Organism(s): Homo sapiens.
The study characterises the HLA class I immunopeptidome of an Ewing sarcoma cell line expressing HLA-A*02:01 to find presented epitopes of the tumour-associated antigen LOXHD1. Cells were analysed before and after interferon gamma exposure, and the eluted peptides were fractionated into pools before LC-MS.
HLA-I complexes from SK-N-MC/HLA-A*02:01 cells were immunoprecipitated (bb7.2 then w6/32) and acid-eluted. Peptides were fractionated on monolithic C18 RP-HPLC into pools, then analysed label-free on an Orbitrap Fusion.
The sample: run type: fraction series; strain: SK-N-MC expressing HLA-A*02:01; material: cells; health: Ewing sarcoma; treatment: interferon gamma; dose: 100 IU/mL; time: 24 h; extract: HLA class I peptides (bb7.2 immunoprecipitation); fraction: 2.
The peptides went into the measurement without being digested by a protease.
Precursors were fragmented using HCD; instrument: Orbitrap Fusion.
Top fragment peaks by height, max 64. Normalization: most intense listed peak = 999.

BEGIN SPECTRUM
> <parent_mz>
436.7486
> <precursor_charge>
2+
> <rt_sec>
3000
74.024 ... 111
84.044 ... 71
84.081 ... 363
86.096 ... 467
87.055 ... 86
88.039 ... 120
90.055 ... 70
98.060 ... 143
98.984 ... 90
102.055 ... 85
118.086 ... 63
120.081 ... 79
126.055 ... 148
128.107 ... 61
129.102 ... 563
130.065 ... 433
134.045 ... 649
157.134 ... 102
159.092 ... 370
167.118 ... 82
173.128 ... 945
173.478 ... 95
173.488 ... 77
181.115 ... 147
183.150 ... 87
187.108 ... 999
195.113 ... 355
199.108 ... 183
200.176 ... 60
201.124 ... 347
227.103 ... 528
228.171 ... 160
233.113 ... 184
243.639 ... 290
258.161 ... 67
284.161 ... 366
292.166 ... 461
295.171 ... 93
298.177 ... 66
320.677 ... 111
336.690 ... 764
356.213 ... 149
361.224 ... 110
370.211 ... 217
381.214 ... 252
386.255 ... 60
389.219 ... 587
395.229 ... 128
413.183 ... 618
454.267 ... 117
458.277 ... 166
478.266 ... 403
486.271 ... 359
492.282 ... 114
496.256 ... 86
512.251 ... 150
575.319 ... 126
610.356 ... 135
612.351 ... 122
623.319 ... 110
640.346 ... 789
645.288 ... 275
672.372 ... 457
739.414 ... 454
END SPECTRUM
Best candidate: SIPPPPPPA
Probability: 70%
Lower-ranked matches: SLPPPPPPA, 30%
These differ only by I and L, which have the same mass.
Precursor neutral mass: 871.483 Da
Annotated peaks (first sequence): y1 at 90.055, y2 at 187.108, y3 at 284.161, y4 at 381.214, y5 at 478.266, y6 at 575.319, y7 at 672.372, b2 at 201.124, b3 at 298.177, b4 at 395.229, b5 at 492.282, a2 at 173.128, internal PPP at 292.166, internal PPPP at 389.219, internal PPPPP at 486.271, immonium L/I at 86.096